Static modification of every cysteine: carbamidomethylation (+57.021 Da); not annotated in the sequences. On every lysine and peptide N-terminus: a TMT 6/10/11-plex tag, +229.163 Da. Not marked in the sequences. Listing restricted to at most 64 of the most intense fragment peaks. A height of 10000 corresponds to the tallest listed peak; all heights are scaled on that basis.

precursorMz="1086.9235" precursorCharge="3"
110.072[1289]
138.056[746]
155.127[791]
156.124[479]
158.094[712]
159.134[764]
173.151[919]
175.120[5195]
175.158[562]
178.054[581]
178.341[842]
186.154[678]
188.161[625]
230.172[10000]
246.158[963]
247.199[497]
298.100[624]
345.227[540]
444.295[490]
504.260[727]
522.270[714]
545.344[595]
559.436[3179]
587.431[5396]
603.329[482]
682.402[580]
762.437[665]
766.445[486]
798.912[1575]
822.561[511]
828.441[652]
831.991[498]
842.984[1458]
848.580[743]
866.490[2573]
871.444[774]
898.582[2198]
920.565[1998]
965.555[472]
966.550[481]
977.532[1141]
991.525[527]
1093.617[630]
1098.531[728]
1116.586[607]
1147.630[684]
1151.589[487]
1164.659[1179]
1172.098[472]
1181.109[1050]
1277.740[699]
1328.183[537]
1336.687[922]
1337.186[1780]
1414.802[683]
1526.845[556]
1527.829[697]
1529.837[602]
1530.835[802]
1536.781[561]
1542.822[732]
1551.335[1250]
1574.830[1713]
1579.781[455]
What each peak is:
y1 +R 175.120
y2 +A 246.158
y3 +V 345.227
y4 +V 444.295
y5 +T 545.344
y6 +H 682.402
y8 +PS 866.490
y9 +V 965.555
y10 +Q 1093.617
y11 +A 1164.659
y12 +L 1277.740
y13 +H 1414.802
y14 +C 1574.830
y17(2+) +YKD(na) 1116.586
y18(2+) +E 1181.109
y21(2+) +PVD 1336.687
b1 +K 587.431
b4 +PVD 898.582
b8(2+) 842.984
b10(2+) +CH 991.525
b13(2+) +LAQ 1147.630
y1-17 158.094
y18-18(2+) 1172.098
a1 559.436
int CH 298.100
int PSHTV 522.270
imm. H 110.072
cleaved tag 230.172
y21(2+) M+1 1337.186
Best candidate: KPVDEYKDCHLAQVPSHTVVAR with a sodium ion in place of a proton (+21.982 Da); the site is not settled
Estimated probability: 90%
Taxon: Homo sapiens

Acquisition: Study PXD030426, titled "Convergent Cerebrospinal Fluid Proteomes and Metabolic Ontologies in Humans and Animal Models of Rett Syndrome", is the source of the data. The study's record names Homo sapiens and Rattus norvegicus. The proteins had been digested by trypsin. Fragmentation by HCD; spectra measured on Orbitrap Fusion Lumos.